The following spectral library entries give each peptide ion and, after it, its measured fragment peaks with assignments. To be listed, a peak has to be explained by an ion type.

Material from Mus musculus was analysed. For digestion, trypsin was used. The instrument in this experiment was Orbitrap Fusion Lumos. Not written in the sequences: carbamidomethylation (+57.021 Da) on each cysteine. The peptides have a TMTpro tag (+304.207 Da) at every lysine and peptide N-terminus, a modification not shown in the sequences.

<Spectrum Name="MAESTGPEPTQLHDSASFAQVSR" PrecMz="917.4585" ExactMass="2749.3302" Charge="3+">
<mz_array>101.071 102.056 110.072 155.082 171.114 175.120 199.109 227.104 245.123 251.152 253.094 256.131 262.151 284.125 305.216 309.158 327.167 361.220 408.260 436.257 489.278 507.295 560.318 602.792 608.342 636.338 705.355 707.392 723.368 794.418 796.423 806.410 822.412 822.916 824.419 863.427 865.454 881.440 934.477 935.468 952.489 1049.507 1050.497 1067.517 1079.542 1107.534 1187.557 1204.577 1317.657 1445.711 1546.785 1643.829</mz_array>
<intensity_array>176 73 633 103 130 227 182 220 73 63 185 68 87 111 91 207 265 75 104 326 74 291 127 231 74 554 112 137 367 254 117 193 69 113 364 163 188 701 85 58 1000 111 74 909 217 641 93 776 259 63 59 123</intensity_array>
<assignment>"imm Q" "imm E" "imm H" "internal GP" "internal PT-CO" "y1" "internal PT" "internal PE" "y2-NH3" "internal LH" "internal HD" "internal TGP" "y2" "internal GPE" "whole tag" "internal PTQ-H2O" "internal PTQ" "y3" "a1" "b1" "y4" "b2" "y5" "y11^2" "a3" "b3" "b4-H2O" "y6" "b4" "y7" "a5" "b5-H2O" "y15^2" "y15^2 13C" "b5" "b6-H2O" "y8" "b6" "y9-H2O" "y17^2" "y9" "y10-H2O" "y10-NH3" "y10" "a8" "b8" "y11-NH3" "b9" "y12" "y13" "b12" "y15"</assignment>
</Spectrum>
How sure: almost certain, 99%

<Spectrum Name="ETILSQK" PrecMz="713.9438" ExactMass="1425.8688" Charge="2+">
<mz_array>101.072 305.216 406.264 434.259 451.322 535.306 579.384 620.400 630.387 648.396 666.416 761.480 779.496 848.525 976.580 993.622</mz_array>
<intensity_array>266 412 95 346 1000 355 152 112 68 366 281 271 227 112 88 78</intensity_array>
<assignment>"imm Q" "whole tag" "a1" "b1" "y1" "b2" "y2" "a3" "b3-H2O" "b3" "y3" "b4" "y4" "b5" "b6" "y6"</assignment>
</Spectrum>
How sure: almost certain, 99%

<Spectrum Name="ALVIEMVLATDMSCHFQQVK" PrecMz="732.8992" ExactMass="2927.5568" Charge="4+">
<mz_array>102.056 104.054 110.072 120.081 305.217 451.323 489.339 545.822 550.398 588.404 678.455 701.491 806.515 830.535 953.578 961.571 1090.634</mz_array>
<intensity_array>210 337 243 307 400 819 204 107 93 782 119 314 131 1000 131 208 119</intensity_array>
<assignment>"imm E" "imm M" "imm H" "imm F" "whole tag" "y1" "b2" "y6^2" "y2" "b3" "y3" "b4" "y4" "b5" "y5" "b6" "y6"</assignment>
</Spectrum>
How sure: almost certain, 98%